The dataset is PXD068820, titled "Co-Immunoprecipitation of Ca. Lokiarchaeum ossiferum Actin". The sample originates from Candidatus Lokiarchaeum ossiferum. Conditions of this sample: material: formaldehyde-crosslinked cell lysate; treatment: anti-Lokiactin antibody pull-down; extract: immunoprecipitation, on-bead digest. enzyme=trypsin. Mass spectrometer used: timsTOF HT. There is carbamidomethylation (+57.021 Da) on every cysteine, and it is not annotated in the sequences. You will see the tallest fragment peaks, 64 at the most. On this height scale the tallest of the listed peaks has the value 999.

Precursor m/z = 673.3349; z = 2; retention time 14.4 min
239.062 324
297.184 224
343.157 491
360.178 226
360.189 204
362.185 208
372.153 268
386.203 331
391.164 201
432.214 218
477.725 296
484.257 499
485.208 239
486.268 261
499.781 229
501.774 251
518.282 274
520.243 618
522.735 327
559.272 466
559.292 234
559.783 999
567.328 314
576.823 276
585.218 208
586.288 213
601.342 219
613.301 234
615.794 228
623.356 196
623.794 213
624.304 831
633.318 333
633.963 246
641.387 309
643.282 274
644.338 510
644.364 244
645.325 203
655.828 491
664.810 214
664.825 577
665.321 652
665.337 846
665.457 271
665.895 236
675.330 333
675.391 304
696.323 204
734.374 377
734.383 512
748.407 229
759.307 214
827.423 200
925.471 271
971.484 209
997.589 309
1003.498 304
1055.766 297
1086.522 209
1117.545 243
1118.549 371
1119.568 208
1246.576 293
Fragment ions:
518.28 → y(4)
633.32 → y(5) +D
1003.50 → y(8) +QEI
1117.55 → y(10) +GG
559.27 → y(10)(2+)
1246.58 → y(11) +E
623.79 → y(11)(2+)
343.16 → b(4)
696.32 → b(7)-NH3
664.83 → precursor-NH3(2+)
665.32 → precursor-NH3(2+) iso1
Peptide call: VEGGQEIDQDKK [good]
Mods: none | Calculated monoisotopic mass: 1344.6521 Da | Precursor error: +2.3 ppm | Bonds covered: 5 of 11 | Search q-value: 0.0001 | Taxon: Candidatus Lokiarchaeum